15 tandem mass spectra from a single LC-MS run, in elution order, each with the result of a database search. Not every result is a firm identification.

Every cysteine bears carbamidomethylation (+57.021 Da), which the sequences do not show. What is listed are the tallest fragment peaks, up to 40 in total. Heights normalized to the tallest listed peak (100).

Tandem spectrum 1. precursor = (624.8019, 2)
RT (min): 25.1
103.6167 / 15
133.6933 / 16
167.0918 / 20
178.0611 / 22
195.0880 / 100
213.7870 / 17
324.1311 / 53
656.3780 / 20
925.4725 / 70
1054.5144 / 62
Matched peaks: 656.3780 y6 | 925.4725 y9 | 1054.5144 y10 | 195.0880 b2 | 324.1311 b3 | 167.0918 a2
Likeliest peptide: GHEGPDAPLEAR
Match probability: 90%
Could also be: n/a
PTMs: none
Backbone bonds with an ion: 3 of 11

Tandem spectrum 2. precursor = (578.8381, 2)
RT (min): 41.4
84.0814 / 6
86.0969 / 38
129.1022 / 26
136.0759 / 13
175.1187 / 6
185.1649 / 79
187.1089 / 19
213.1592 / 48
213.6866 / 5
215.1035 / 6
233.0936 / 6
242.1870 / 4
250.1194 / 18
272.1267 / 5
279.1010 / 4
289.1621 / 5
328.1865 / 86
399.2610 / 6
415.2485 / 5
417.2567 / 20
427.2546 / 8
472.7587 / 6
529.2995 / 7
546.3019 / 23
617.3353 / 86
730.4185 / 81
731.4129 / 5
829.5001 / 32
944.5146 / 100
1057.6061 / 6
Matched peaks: 175.1187 y1 | 289.1621 y2 | 417.2567 y3 | 546.3019 y4 | 617.3353 y5 | 730.4185 y6 | 415.2485 y7²⁺ | 944.5146 y8 | 472.7587 y8²⁺ | 1057.6061 y9 | 529.2995 y9²⁺ | 213.1592 b2 | 328.1865 b3 | 427.2546 b4 | 185.1649 a2 | 399.2610 a4 | 187.1089 int(DV-CO) | 215.1035 int(DV) | 84.0814 K-NH3 immonium | 86.0969 L/I immonium
Likeliest peptide: VLDVLAEKNR
Match probability: 99%
Could also be: n/a
PTMs: none
Backbone bonds with an ion: 9 of 9

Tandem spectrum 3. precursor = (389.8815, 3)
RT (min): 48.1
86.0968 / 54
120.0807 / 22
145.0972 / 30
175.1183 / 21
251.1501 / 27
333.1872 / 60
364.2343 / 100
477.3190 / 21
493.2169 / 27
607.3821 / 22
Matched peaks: 175.1183 y1 | 333.1872 y3 | 493.2169 y4 | 251.1501 b2 | 364.2343 b3 | 477.3190 b4 | 86.0968 L/I immonium
Likeliest peptide: LHLLPTCGTR
Match probability: 99%
Could also be: n/a
PTMs: only the fixed ones
Backbone bonds with an ion: 6 of 9

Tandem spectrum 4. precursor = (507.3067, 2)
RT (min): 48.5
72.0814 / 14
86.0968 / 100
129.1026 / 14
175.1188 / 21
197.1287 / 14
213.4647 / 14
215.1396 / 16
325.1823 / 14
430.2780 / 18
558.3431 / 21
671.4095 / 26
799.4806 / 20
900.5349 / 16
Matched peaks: 175.1188 y1 | 430.2780 y4 | 558.3431 y5 | 671.4095 y6 | 799.4806 y7 | 900.5349 y8 | 215.1396 b2 | 197.1287 b2-H2O | 325.1823 b3-H2O | 86.0968 L/I immonium
Likeliest peptide: LTQLQAIAR
Match probability: 99%
Could also be: n/a
PTMs: none
Backbone bonds with an ion: 6 of 8

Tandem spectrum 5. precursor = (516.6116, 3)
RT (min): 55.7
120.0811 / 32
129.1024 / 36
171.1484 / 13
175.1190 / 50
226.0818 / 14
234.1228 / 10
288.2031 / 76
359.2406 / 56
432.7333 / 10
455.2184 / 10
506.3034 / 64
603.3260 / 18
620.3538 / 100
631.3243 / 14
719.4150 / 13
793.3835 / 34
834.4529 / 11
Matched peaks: 175.1190 y1 | 288.2031 y2 | 359.2406 y3 | 506.3034 y4 | 620.3538 y5 | 719.4150 y6 | 603.3260 y5-NH3 | 226.0818 b2-H2O | 120.0811 F immonium
Likeliest peptide: ENLKEGGTVNFAIR
Match probability: 90%
Could also be: n/a
PTMs: none
Backbone bonds with an ion: 6 of 13

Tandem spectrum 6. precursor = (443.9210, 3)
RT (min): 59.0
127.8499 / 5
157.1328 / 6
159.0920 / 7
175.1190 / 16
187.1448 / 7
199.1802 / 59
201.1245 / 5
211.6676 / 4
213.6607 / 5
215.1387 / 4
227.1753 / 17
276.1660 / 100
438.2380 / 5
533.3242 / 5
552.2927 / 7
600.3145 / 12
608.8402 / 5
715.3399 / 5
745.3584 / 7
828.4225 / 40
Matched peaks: 175.1190 y1 | 276.1660 y2 | 438.2380 y8²⁺ | 552.2927 y10²⁺ | 608.8402 y11²⁺ | 227.1753 b2 | 745.3584 y7-NH3 | 199.1802 a2
Likeliest peptide: LILDIAGSRDTR
Match probability: 90%
Could also be: n/a
PTMs: none
Backbone bonds with an ion: 5 of 11

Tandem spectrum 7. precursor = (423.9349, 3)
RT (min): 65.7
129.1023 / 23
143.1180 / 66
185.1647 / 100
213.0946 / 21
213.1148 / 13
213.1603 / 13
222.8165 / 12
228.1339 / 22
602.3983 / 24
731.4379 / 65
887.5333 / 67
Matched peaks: 602.3983 y5 | 731.4379 y6 | 887.5333 y8 | 213.1603 b2 | 185.1647 a2 | 228.1339 int(GLG)
Likeliest peptide: LVGLGVESIKVR
Match probability: 90%
Could also be: n/a
PTMs: none
Backbone bonds with an ion: 4 of 11

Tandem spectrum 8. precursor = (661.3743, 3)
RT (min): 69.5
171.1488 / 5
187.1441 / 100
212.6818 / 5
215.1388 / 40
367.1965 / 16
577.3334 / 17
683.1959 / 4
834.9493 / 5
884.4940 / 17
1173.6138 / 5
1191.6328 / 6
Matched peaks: 367.1965 y3 | 577.3334 y5 | 834.9493 y14²⁺ | 884.4940 y15²⁺ | 215.1388 b2 | 187.1441 a2
Likeliest peptide: TIVVEVEDRVKHPLYGK
Match probability: 90%
Could also be: n/a
PTMs: none
Backbone bonds with an ion: 4 of 16

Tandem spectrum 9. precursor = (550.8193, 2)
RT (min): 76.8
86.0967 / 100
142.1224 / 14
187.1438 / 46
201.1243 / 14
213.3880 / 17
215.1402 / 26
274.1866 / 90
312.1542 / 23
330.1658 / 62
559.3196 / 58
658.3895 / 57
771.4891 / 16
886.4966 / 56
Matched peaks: 274.1866 y2 | 559.3196 y5 | 658.3895 y6 | 886.4966 y8 | 215.1402 b2 | 330.1658 b3 | 312.1542 b3-H2O | 187.1438 a2 | 86.0967 L/I immonium
Likeliest peptide: LTDIVGLDVR
Match probability: 99%
Could also be: n/a
PTMs: none
Backbone bonds with an ion: 5 of 9

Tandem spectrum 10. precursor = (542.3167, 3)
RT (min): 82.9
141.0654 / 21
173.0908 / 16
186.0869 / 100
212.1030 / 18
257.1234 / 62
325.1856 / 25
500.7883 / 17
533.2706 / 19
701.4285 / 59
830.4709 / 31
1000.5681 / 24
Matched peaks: 701.4285 y6 | 830.4709 y7 | 1000.5681 y9 | 500.7883 y9²⁺ | 186.0869 b2 | 257.1234 b3
Likeliest peptide: ANALIAAGLEGVKLER
Match probability: 90%
Could also be: n/a
PTMs: none
Backbone bonds with an ion: 5 of 15

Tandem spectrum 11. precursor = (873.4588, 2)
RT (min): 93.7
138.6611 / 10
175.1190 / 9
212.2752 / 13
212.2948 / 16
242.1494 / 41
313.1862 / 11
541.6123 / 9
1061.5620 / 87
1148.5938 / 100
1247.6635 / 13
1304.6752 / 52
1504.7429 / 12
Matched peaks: 175.1190 y1 | 1061.5620 y9 | 1148.5938 y10 | 1247.6635 y11 | 1304.6752 y12 | 242.1494 b3 | 313.1862 b4
Likeliest peptide: AAVAEGVSPELLAEYAR
Match probability: 90%
Could also be: n/a
PTMs: none
Backbone bonds with an ion: 7 of 16

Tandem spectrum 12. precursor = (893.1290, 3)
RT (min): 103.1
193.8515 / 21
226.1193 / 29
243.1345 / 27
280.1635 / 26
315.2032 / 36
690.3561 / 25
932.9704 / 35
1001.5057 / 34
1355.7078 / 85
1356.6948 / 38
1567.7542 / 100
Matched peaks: 690.3561 y5 | 1001.5057 y8 | 1355.7078 y11 | 1567.7542 y13 | 932.9704 y16²⁺ | 226.1193 b3-H2O | 243.1345 int(LE)
Likeliest peptide: VSGVLEEVPTVPDPEKPVDLWESR
Match probability: 60%
Could also be: n/a

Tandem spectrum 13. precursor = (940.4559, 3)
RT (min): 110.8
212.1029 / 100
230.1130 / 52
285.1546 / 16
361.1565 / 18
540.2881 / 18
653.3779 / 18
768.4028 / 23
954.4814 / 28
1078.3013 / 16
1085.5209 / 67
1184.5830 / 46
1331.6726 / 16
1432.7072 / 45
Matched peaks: 540.2881 y4 | 653.3779 y5 | 768.4028 y6 | 954.4814 y7 | 1085.5209 y8 | 1184.5830 y9 | 1331.6726 y10 | 1432.7072 y11 | 230.1130 b3 | 361.1565 b4 | 212.1029 b3-H2O
Likeliest peptide: ASAMLDDQQVAEKTFVMWDIIHDR
Match probability: 90%
Could also be: n/a
PTMs: none
Backbone bonds with an ion: 10 of 23

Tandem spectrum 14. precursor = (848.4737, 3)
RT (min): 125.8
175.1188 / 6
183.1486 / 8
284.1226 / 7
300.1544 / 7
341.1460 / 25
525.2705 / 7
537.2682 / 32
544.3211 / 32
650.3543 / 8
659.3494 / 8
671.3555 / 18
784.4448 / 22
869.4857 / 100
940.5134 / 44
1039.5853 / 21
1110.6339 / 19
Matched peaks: 175.1188 y1 | 544.3211 y5 | 659.3494 y6 | 869.4857 y8 | 940.5134 y9 | 1039.5853 y10 | 1110.6339 y11 | 671.3555 b6 | 784.4448 b7 | 284.1226 int(PAD) | 300.1544 int(ADL) | 341.1460 int(GPAD) | 525.2705 int(PIDAQ) | 537.2682 int(PVGPAD)
Likeliest peptide: LLTDVELPVGPADLAVAPIDAQAVR
Match probability: 90%
Could also be: n/a
PTMs: none
Backbone bonds with an ion: 9 of 24

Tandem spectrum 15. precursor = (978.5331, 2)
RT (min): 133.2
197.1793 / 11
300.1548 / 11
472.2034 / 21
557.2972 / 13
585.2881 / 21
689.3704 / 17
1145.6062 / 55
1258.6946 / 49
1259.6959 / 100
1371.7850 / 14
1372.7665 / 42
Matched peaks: 689.3704 y6 | 1145.6062 y10 | 1258.6946 y11 | 1371.7850 y12 | 472.2034 b5 | 585.2881 b6 | 557.2972 a6 | 300.1548 int(DAL)
Likeliest peptide: LGDDALILSQQLGAWISR
Match probability: 90%
Could also be: n/a
PTMs: none
Backbone bonds with an ion: 5 of 17

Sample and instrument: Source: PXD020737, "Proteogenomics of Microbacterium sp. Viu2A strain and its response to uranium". This sample is of Microbacterium sp. origin. Experimental condition: strain: Viu2A. Enzymatic digestion was performed using trypsin. Source instrument: Q Exactive HF.